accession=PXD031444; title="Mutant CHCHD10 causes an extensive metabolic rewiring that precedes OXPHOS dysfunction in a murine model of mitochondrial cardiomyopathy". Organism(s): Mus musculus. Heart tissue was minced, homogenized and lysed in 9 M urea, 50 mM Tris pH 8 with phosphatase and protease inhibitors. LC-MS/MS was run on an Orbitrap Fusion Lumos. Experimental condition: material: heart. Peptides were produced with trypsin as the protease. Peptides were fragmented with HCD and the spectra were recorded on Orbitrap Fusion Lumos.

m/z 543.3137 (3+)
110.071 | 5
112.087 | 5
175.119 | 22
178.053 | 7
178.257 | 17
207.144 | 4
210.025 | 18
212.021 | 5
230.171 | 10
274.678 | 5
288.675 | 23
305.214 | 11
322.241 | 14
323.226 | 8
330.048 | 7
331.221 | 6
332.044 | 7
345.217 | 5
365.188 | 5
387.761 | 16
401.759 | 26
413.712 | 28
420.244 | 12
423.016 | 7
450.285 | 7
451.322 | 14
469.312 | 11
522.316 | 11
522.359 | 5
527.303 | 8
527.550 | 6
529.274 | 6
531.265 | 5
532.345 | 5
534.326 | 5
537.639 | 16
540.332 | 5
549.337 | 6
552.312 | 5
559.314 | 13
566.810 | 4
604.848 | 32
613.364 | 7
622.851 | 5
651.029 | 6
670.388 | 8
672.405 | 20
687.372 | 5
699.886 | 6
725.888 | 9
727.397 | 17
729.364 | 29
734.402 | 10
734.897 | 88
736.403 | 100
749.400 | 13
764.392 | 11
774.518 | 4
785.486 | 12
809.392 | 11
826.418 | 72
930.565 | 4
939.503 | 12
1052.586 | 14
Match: [TMTpro]-DRLLPPTQNNR (99%)
Modified residues: a TMTpro tag on the N-terminus | Monoisotopic mass: 1626.9126 Da | Precursor error: +4.1 ppm | Intensity explained: 45% | Cleavages seen: 9 of 10 | Source protein: Collagen alpha-1(VI) chain (Col6a1, Q04857) | Protein positions: 711-721 | Observed mass: 1626.919 Da | Order not shown by the fragments: P6-T7
Explained peaks:
112.087  imm. R-NH3
175.119  y1
288.675  b2++
305.214  whole tag
345.217  b3++
365.188  y6++
401.759  b4++
413.712  y7++
420.244  b1
450.285  b5++
531.265  y4
537.639  parent-NH3+++
540.332  b7-H2O++
549.337  b7++
559.314  b2-NH3
604.848  y10++
613.364  b8++
670.388  b9++
672.405  b3-NH3
729.364  y6
785.486  b4-NH3
809.392  y7-NH3
826.418  y7
939.503  y8
1052.586  y9